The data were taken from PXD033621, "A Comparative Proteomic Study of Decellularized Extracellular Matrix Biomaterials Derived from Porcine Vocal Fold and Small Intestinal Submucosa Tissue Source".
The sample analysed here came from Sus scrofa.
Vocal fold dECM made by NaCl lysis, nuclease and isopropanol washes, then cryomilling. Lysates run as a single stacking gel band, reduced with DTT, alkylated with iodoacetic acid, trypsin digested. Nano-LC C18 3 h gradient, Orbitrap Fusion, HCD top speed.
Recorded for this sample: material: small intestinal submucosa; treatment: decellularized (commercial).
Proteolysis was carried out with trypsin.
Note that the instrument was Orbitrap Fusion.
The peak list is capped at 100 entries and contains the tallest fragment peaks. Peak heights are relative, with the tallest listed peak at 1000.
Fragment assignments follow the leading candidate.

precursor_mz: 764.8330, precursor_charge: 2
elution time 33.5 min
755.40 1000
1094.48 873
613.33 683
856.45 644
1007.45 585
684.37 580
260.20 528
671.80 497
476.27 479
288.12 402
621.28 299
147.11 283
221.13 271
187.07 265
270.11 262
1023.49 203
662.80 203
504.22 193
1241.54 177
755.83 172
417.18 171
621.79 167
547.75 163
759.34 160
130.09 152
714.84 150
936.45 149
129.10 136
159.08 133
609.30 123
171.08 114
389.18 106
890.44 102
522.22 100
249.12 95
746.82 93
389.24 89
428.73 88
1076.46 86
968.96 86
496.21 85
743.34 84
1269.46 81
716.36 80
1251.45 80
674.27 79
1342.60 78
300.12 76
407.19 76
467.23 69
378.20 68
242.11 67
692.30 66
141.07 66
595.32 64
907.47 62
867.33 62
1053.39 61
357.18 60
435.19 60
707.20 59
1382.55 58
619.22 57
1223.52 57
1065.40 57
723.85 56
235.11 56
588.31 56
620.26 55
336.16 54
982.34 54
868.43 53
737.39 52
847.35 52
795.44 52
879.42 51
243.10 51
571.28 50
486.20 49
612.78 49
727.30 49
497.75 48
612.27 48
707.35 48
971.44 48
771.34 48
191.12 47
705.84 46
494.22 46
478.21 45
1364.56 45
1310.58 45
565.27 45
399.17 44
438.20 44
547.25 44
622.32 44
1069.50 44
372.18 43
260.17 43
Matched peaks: y1-H2O+ = 129.10 | y1-NH3+ = 130.09 | y1+ = 147.11 | a2+ = 159.08 | b2+ = 187.07 | internal TF-CO = 221.13 | internal FS = 235.11 | internal TF = 249.12 | y2+ = 260.20 | b3-H2O+ = 270.11 | b3+ = 288.12 | internal TFS = 336.16 | y7++ = 378.20 | y3+ = 389.24 | a4+ = 407.19 | b4-H2O+ = 417.18 | y8++ = 428.73 | b4+ = 435.19 | internal HSEL = 467.23 | y4+ = 476.27 | a5+ = 494.22 | b5+ = 522.22 | y10++ = 547.75 | y5-H2O+ = 595.32 | y11-H2O++ = 612.27 | y5+ = 613.33 | y11++ = 621.28 | y12-H2O++ = 662.80 | y12++ = 671.80 | y6+ = 684.37 | y13-H2O++ = 727.30 | y7-H2O+ = 737.39 | y7+ = 755.40 | parent-H2O++ = 755.83 | y8+ = 856.45 | y9+ = 1007.45 | b10+ = 1053.39 | y10-H2O+ = 1076.46 | y10+ = 1094.48 | y11-H2O+ = 1223.52 | y11+ = 1241.54 | b12-H2O+ = 1251.45 | b12+ = 1269.46 | y12+ = 1342.60 | b13+ = 1382.55
Sequence: GETFSC[Trioxidation]TAAHSELK
Reliability: fairly high
Modifications: trioxidation on C6
Chemical formula: C62H97N17O26S
Matched intensity: 72%
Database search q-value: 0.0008
Precursor neutral mass: 1527.651 Da
Order taken from the database: G1-E2